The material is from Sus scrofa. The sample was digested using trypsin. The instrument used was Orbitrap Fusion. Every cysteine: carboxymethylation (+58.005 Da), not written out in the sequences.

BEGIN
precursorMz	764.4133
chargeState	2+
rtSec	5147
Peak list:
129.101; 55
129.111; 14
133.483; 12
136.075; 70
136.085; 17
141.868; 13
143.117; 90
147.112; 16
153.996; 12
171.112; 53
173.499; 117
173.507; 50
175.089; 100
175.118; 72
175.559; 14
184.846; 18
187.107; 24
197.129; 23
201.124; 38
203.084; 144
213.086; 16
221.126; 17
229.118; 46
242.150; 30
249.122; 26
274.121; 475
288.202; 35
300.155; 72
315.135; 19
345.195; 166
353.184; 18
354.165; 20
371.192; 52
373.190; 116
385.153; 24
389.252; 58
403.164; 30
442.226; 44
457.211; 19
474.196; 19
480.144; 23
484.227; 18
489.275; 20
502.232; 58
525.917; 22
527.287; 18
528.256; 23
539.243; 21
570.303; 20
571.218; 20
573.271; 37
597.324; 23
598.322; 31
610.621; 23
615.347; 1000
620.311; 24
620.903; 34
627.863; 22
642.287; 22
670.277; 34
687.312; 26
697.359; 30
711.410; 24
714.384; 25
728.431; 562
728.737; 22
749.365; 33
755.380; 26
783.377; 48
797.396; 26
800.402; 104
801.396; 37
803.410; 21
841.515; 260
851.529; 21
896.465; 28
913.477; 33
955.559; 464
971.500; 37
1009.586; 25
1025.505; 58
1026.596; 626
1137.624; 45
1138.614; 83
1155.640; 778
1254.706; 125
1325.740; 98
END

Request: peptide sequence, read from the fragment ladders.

From precursor m/z 764.4133 and charge 2+, the neutral mass comes to 1526.812 Da.

y series, reading in from the C-terminus, initial value water plus a proton (19.018):
y1 175.118: +156.100 = R
y2 288.202: +113.084 = L/I
y3 389.252: +101.050 = T
y5 615.347: +226.095 = tentatively E + P, order unknown
y6 728.431: +113.084 = L/I
y7 841.515: +113.084 = L/I
y8 955.559: +114.044 = N
y9 1026.596: +71.037 = A
y10 1155.640: +129.044 = E
y11 1254.706: +99.066 = V
y12 1325.740: +71.034 = A
From: last y ion; to: whole peptide (MH+); difference: 202.08 = tentatively A + M, or T + T, order unknown

Beginning at a proton (1.007), read the b ions from the N-terminus:
b2 203.084: +202.077 = tentatively A + M, or D + S, or T + T, order unknown
b3 274.121: +71.037 = A
b4 373.190: +99.069 = V
b5 502.232: +129.042 = E
b6 573.271: +71.039 = A
b7 687.312: +114.041 = N
b8 800.402: +113.090 = L/I
b9 913.477: +113.075 = L/I

From these steps alone: [gap 202.077]AVEANLL[gap 226.095]TLR. Any L could be I.

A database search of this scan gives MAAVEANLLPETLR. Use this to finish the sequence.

202.077 = MA (calculated 202.078)
226.095 = PE (calculated 226.095)
The peptide's calculated mass is 1526.813 Da.

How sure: very strong, 99%
Annotated peaks:
143.12,internal AV-CO
171.11,internal AV
175.09,a(2)
175.12,y(1)
201.12,internal VE-CO
203.08,b(2)
229.12,internal VE
242.15,internal AAV
274.12,b(3)
288.20,y(2)
300.16,internal AVE
345.20,a(4)
371.19,internal AAVE
373.19,b(4)
389.25,y(3)
484.23,b(5)-H2O
502.23,b(5)
573.27,b(6)
598.32,y(5)-NH3
615.35,y(5)
627.86,y(11)(2+)
687.31,b(7)
711.41,y(6)-NH3
728.43,y(6)
783.38,b(8)-NH3
800.40,b(8)
841.52,y(7)
896.47,b(9)-NH3
913.48,b(9)
955.56,y(8)
1026.60,y(9)
1137.62,y(10)-H2O
1138.61,y(10)-NH3
1155.64,y(10)
1254.71,y(11)
1325.74,y(12)